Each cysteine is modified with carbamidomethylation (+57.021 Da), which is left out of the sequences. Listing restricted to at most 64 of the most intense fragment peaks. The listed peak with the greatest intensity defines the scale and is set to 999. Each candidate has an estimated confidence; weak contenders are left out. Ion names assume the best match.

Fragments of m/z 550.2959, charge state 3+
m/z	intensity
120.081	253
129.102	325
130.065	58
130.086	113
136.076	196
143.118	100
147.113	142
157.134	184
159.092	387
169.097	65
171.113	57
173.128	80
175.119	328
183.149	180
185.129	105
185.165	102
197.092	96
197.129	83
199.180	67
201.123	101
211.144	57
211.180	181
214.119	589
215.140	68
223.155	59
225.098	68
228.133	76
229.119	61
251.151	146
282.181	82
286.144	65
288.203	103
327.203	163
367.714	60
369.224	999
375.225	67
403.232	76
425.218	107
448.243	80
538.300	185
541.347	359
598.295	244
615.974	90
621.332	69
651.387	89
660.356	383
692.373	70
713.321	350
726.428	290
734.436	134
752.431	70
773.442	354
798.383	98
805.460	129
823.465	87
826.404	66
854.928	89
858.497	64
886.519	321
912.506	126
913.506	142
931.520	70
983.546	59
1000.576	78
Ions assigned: 175.119 = y1; 225.098 = b2; 367.714 = b7-H2O++; 369.224 = y3; 403.232 = b8-H2O++; 425.218 = b4; 538.300 = b5; 598.295 = y6; 651.387 = b6; 713.321 = y7; 752.431 = b7; 805.460 = b8-H2O; 823.465 = b8; 826.404 = y8
First choice: SHSLILTALDGGDPPR, 0.99
Modifications: none
Calculated monoisotopic mass: 1647.8580 Da
Error: +4.7 ppm
Backbone bonds with an ion: 10 of 15
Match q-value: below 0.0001
Protein match: Protocadherin gamma-B6 (PCDHGB6, Q9Y5F9)
Order not fixed by the main ion series: S1-H2, S3-L4, G11-D13
Another precursor seems to contribute: VNILGEVVEK, 2+, precursor 550.32. Ions: 147.113 = y1; 214.119 = b2; 327.203 = b3; 375.225 = y3; 660.356 = y6; 773.442 = y7; 886.519 = y8

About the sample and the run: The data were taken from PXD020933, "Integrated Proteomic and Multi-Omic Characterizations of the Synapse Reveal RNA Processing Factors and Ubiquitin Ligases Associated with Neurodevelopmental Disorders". Species in the dataset: Homo sapiens and Mus musculus. PSD fractionation (sucrose/Triton/deoxycholate) or antibody immunoprecipitation from cortex lysate; SDS-PAGE, gel slices trypsin-digested, peptides extracted, stage-tip desalting; nanoLC (EASY-nLC1200) on Q Exactive Plus Orbitrap. The sample: strain: hiPSC-derived induced neurons; material: induced neurons; time: 3 weeks; extract: postsynaptic density fraction. For digestion, trypsin was used. Fragmentation: HCD.